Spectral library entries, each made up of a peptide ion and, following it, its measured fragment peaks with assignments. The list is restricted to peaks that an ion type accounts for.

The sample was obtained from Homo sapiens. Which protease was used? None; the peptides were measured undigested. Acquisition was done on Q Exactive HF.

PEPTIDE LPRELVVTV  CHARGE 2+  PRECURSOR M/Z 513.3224
72.081 : 1.000 "imm V"
74.061 : 0.333 "imm T"
84.045 : 0.064 "imm E-H2O"
86.097 : 0.585 "imm L/I"
102.055 : 0.117 "imm E"
118.087 : 0.199 "y1"
183.149 : 0.048 "a2"
201.123 : 0.180 "y2-H2O"
219.134 : 0.389 "y2"
243.134 : 0.143 "EL internal"
300.193 : 0.022 "y3-H2O"
367.246 : 0.020 "b3"
581.379 : 0.031 "a5"
609.373 : 0.103 "b5"
680.444 : 0.127 "a6"
694.427 : 0.022 "PRELVV internal"
708.440 : 0.336 "b6"
779.514 : 0.186 "a7"
807.510 : 0.194 "b7"
880.565 : 0.026 "a8"
890.546 : 0.034 "b8-H2O"
908.563 : 0.029 "b8"
Estimated confidence: high